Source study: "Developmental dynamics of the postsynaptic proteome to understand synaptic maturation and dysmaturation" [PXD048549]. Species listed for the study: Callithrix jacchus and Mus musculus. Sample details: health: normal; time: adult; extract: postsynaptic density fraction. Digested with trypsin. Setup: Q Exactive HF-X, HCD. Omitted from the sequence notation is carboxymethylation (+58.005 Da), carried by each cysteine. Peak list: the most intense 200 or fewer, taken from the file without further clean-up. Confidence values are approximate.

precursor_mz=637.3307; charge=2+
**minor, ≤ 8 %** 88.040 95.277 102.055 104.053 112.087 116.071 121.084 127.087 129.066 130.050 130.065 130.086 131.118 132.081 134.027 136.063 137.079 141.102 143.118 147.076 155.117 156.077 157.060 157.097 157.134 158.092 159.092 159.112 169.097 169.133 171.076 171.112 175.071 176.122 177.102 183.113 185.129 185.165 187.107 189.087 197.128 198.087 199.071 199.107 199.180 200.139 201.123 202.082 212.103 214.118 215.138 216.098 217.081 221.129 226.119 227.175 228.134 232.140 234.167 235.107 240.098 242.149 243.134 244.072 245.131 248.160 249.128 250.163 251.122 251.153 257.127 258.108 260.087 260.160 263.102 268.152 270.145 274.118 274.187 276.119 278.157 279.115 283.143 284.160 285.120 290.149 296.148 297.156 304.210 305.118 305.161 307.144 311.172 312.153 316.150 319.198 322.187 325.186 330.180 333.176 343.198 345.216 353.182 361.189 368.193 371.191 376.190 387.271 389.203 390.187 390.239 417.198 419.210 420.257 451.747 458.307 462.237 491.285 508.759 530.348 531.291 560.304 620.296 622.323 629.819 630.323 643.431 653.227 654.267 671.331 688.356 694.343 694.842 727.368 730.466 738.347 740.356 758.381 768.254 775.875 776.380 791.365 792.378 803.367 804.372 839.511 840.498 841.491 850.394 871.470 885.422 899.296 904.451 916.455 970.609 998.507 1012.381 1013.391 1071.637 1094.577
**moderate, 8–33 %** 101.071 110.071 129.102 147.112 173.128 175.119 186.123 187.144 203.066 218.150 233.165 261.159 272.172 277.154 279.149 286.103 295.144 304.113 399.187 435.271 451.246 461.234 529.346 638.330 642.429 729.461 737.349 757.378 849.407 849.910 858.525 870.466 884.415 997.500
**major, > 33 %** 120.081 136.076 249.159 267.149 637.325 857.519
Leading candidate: LYIFDMTATAK
How sure: secure
Chemical formula: C59H92N12O17S; Calculated mass: 1272.6424 Da; Error: +3.5 ppm; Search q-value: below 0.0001; Taxon: Callithrix jacchus; Observed mass: 1272.647 Da; Residues whose order the peaks leave open: L1-Y2
Fragment annotation: p(2+) at 637.325; immonium F at 120.081; a2 at 249.159; immonium Y at 136.076; b2 at 277.154; b7 at 884.415; y1-H2O at 129.102; y2 at 218.150; y1 at 147.112; y9 at 997.500; y7 at 737.349; y2-NH3 at 201.123; immonium F isotope at 121.084; y1-NH3 at 130.086; y6 at 622.323; y3 at 319.198; b7 isotope at 885.422; y9 isotope at 998.507; a2 isotope at 250.163; b2 isotope at 278.157; y2-H2O at 200.139; b3 at 390.239; y5 at 491.285; immonium D at 88.040; immonium M at 104.053; y7 isotope at 738.347; immonium Y isotope at 137.079